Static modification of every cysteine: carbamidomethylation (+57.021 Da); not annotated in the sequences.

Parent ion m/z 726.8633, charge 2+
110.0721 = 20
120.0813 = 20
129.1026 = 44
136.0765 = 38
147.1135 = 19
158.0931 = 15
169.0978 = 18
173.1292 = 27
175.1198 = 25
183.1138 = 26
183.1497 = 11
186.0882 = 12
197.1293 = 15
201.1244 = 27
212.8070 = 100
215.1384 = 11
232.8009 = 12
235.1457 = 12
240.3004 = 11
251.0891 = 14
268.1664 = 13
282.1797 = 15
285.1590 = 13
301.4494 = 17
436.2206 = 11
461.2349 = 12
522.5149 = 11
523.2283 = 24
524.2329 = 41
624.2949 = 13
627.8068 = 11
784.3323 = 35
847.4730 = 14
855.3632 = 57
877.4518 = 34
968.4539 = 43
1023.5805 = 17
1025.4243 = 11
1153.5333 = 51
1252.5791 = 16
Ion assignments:
147.1135 y1
461.2349 y4
624.2949 y5
784.3323 y6
855.3632 y7
968.4539 y8
1153.5333 y10
201.1244 b2
129.1026 y1-H2O
183.1138 b2-H2O
282.1797 b3-H2O
173.1292 a2
158.0931 GQ-CO internal
186.0882 GQ internal
285.1590 VGQ internal
136.0765 imm(Y)
Sequence: VTVGQLACYDQAK [99%]
Chemical formula: C62H101N17O21S; Calculated mass: 1451.7079 Da; Backbone bonds with an ion: 8 of 12; Protein's organism: Danio rerio; Measured neutral mass: 1451.712 Da; Order taken from the database: V1-T2, G4-Q5, D10-A12

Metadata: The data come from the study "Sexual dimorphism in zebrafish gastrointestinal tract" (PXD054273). The sample is from Danio rerio. Sample details: material: gastrointestinal tract. Cleaved with trypsin. For these measurements the instrument was Q Exactive HF and fragmentation was done by HCD.